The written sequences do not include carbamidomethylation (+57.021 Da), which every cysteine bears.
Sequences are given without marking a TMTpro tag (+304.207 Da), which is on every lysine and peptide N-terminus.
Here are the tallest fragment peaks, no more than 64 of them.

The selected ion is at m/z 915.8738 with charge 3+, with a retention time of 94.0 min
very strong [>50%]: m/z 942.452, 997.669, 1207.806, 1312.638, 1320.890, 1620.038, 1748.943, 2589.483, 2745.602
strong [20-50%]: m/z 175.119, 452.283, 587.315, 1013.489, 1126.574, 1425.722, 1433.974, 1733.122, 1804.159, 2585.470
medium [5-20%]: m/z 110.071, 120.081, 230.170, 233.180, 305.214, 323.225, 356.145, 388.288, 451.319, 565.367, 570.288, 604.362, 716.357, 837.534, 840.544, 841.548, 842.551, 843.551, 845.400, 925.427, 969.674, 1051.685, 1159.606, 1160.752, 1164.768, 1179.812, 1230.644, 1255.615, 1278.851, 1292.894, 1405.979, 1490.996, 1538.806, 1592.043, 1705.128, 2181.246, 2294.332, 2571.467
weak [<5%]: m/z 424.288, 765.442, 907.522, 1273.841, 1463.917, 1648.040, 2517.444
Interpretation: FLKPLLIGELAPEEPSLDR, probability 0.99
From protein: Acyl-CoA 6-desaturase (Fads2, Q9Z122) | Location: 85-103 | Observed mass: 2744.600 Da | Order not fixed by the main ion series: P4-L5, P15-D18
Ion assignments: Imm-F = 120.08, y1 = 175.12, whole tag = 305.21, int(PEE) = 356.15, a1 = 424.29, b1 = 452.28, b2 = 565.37, y5-NH3 = 570.29, y5 = 587.32, y6 = 716.36, y18³⁺ = 765.44, y7 = 845.40, y8-NH3 = 925.43, y8 = 942.45, a3 = 969.67, b3 = 997.67, y9 = 1013.49, y10 = 1126.57, a5 = 1179.81, b5 = 1207.81, y11 = 1255.62, a6 = 1292.89, y12 = 1312.64, b6 = 1320.89, a7 = 1405.98, y13 = 1425.72, b7 = 1433.97, b8 = 1491.00, y14 = 1538.81, a9 = 1592.04, b9 = 1620.04, a10 = 1705.13, b10 = 1733.12, y16 = 1748.94, b11 = 1804.16, y17 = 2181.25, y18 = 2294.33, precursor = 2745.60

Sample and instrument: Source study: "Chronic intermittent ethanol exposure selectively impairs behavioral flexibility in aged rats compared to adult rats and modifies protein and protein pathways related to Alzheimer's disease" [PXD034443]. organism=Rattus norvegicus. Recorded for this sample: material: hippocampus; time: young adult (8 weeks old at start); tmt mix: ethanol gavage and water gavage rats; fraction: 19. The proteins underwent trypsin digestion. The instrument was Q Exactive HF.